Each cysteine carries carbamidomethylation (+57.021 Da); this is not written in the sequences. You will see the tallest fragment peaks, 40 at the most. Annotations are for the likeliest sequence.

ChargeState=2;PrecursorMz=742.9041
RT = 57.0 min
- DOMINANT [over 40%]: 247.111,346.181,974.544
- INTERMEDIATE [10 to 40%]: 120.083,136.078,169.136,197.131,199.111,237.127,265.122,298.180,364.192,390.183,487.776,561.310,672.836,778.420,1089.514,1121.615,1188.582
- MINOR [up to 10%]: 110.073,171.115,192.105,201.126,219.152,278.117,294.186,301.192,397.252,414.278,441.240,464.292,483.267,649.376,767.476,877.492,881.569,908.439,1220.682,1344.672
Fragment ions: 294.186 = y2; 464.292 = y4; 649.376 = y6; 778.420 = y7; 877.492 = y8; 974.544 = y9; 487.776 = y9²⁺; 1121.615 = y10; 561.310 = y10²⁺; 1220.682 = y11; 265.122 = b2; 364.192 = b3; 247.111 = b2-H2O; 346.181 = b3-H2O; 237.127 = a2; 169.136 = PV-CO internal; 171.115 = GI internal; 197.131 = PV internal; 201.126 = TV internal; 120.083 = imm(F); 136.078 = imm(Y)
ID: YTVFPVENAGIFK (prob. 99%)
PTMs: none | Monoisotopic mass: 1483.7711 Da | Explained intensity: 70% | From protein: Global transcriptional regulator CodY (codY, A0A1D2KW56) | Position in protein: 97-109

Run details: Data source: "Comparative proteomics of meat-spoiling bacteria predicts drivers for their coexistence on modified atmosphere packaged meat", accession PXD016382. Recorded for this sample: material: bacterial cells; medium: meat simulation medium; time: exponential growth phase. The peptides come from proteins digested with trypsin. Fragmentation was carried out by HCD, with Q Exactive HF-X as the instrument.